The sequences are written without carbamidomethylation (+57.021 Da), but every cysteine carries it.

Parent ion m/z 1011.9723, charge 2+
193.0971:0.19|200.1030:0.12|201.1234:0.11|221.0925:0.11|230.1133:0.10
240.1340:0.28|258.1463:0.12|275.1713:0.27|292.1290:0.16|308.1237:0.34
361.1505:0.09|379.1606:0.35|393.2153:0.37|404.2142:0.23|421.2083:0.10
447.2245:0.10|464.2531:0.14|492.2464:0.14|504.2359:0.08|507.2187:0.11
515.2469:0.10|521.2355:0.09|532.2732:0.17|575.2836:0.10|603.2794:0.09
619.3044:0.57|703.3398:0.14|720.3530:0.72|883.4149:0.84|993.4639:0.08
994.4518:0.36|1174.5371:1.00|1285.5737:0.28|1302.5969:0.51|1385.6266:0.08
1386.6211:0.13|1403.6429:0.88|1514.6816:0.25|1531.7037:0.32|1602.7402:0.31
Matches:
  LSGYAQTQYQYTSQEGAK (confident, 99%)
Modified residues: none
Precursor error: -1.5 ppm
Explained intensity: 92%
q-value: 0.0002
Matched peaks: 193.0971 int. GY-28 | 200.1030 int. AQ | 201.1234 b2 | 221.0925 int. GY | 230.1133 int. QT | 240.1340 b3-18 | 258.1463 b3 | 275.1713 y3 | 292.1290 int. QY | 308.1237 int. SGY | 379.1606 int. SGYA | 393.2153 a4 | 404.2142 y4 | 421.2083 b4 | 464.2531 a5 | 492.2464 b5 | 515.2469 y5-17 | 521.2355 int. QTQY | 532.2732 y5 | 603.2794 b6-17 | 619.3044 y6 | 703.3398 b7-18 | 720.3530 y7 | 883.4149 y8 | 993.4639 y9-18 | 1174.5371 y10 | 1285.5737 b11-18 | 1302.5969 y11 | 1385.6266 y12-18 | 1386.6211 b12-18 | 1403.6429 y12 | 1514.6816 y13-17 | 1531.7037 y13 | 1602.7402 y14

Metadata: The origin of the sample is Segatella baroniae B14. Experimental condition: strain: B14; material: cells; medium: M2-B. Enzymatic digestion was performed using trypsin. The mass spectrometer used was Q Exactive HF, with HCD as the fragmentation method.